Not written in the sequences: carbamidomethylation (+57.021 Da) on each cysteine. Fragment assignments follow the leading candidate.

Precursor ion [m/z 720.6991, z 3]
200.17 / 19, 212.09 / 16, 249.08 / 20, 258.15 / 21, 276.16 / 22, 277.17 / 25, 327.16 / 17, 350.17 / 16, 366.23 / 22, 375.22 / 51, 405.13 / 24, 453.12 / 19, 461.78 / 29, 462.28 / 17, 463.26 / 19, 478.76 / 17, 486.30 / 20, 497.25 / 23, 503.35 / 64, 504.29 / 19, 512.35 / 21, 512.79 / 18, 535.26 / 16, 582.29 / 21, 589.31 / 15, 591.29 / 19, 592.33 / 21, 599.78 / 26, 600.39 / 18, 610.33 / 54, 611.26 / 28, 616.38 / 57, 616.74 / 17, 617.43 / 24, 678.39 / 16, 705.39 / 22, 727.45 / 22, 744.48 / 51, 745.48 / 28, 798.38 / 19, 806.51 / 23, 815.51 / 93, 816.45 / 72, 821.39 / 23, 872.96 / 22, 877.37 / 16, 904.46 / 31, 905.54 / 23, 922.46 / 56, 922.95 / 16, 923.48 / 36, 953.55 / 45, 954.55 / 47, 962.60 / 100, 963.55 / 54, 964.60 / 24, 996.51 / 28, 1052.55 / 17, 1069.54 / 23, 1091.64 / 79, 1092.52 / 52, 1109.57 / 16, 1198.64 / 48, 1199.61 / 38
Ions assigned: 276.16 [y2+ +EK] | 375.22 [y3+ +V] | 503.35 [y4+ +Q] | 616.38 [y5+ +I] | 744.48 [y6+ +Q] | 815.51 [y7+ +A] | 962.60 [y8+ +F] | 1091.64 [y9+ +E] | 497.25 [b4+] | 249.08 [b4++] | 610.33 [b5+ +I] | 821.39 [b7+ +PN] | 922.46 [b8+ +T] | 461.78 [b8++] | 1069.54 [b9+ +F] | 535.26 [b9++] | 1198.64 [b10+ +E] | 599.78 [b10++] | 258.15 [y2-H2O+] | 486.30 [y4-NH3+] | 592.33 [b5-H2O+] | 904.46 [b8-H2O+] | 1052.55 [b9-NH3+] | 727.45 [y12++ or y6-NH3+] | 504.29 [y4+ isotope] | 611.26 [b5+ isotope] | 745.48 [y6+ isotope] | 905.54 [b8-H2O+ isotope] | 963.55 [y8+ isotope] | 1092.52 [y9+ isotope] | 1199.61 [b10+ isotope]
Leading candidate: FPHDIPNTFEFAQIQVEK, very strong, 99%
Modified residues: none | Monoisotopic mass: 2159.0688 Da | Precursor error: +3.1 ppm | Bond coverage: 12 of 17 | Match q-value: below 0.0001 | Source protein: Phosphoesterase DHHA1 (Nmar_1098, A9A4L6) | Position in protein: 250-267 | Organism: Nitrosopumilus maritimus | Order not fixed by the main ion series: F1-D4, P6-N7, E17-K18

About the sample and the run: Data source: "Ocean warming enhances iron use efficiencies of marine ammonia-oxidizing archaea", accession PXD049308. The sample was obtained from Nitrosopumilus maritimus SCM1. Conditions of this sample: strain: SCM1; material: whole cells; medium: trace metal clean medium with 1 mM ammonia. Enzymatic digestion was performed using trypsin. Note that the instrument was Orbitrap Fusion. Low-resolution MS/MS; allow 0.5 m/z on fragment masses.